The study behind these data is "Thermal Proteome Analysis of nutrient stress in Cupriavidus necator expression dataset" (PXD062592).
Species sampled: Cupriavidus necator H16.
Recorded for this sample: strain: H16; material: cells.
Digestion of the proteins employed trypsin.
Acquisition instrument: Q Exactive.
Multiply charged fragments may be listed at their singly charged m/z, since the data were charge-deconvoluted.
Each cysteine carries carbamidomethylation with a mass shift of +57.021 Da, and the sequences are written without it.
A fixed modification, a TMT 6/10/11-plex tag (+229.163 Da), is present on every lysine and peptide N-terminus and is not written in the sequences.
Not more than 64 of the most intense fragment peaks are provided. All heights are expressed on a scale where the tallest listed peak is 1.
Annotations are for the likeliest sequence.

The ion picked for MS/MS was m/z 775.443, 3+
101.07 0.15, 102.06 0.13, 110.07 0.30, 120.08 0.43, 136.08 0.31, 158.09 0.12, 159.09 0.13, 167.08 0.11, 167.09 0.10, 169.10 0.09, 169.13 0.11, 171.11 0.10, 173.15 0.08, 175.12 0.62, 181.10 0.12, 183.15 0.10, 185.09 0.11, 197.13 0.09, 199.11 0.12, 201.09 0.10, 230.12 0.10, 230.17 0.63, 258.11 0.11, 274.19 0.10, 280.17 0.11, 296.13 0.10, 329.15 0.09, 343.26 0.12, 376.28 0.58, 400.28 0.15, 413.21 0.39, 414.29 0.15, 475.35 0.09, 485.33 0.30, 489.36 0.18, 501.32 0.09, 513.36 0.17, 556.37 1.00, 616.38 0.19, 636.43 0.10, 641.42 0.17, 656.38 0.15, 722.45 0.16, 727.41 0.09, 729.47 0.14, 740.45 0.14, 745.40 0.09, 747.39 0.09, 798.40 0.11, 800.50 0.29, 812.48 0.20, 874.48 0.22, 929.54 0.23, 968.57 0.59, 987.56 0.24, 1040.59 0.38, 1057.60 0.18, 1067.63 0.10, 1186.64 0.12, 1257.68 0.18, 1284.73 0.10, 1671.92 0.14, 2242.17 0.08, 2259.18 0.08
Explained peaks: 101.07 imm(Q); 102.06 imm(E); 158.09 y1-NH3; 167.08 int(PS-H2O); 169.10 int(AP); 171.11 int(VA); 175.12 y1; 185.09 int(PS); 201.09 int(AE); 230.12 int(TQ); 230.17 cleaved tag; 258.11 int(EQ); 274.19 y2; 329.15 int(AEQ); 343.26 b1; 413.21 int(PSLD); 414.29 b2; 485.33 b3; 556.37 b4; 616.38 y5; 722.45 b6-H2O; 729.47 y6; 740.45 b6; 800.50 y7; 929.54 y8; 968.57 b8; 1040.59 y9-NH3; 1057.60 y9; 1067.63 b9; 1186.64 y10; 1257.68 y11; 1671.92 y15
Call: IAAAPSLDVAEQEAITQLVR - 0.99
Modifications: only the fixed ones; Chemical formula: C99[13C]4H175N26[15N]O33; Share of listed intensity explained: 59%; Backbone bonds with an ion: 16 of 19; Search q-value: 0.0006; Precursor neutral mass: 2323.307 Da; Order taken from the database: L7-D8, T16-L18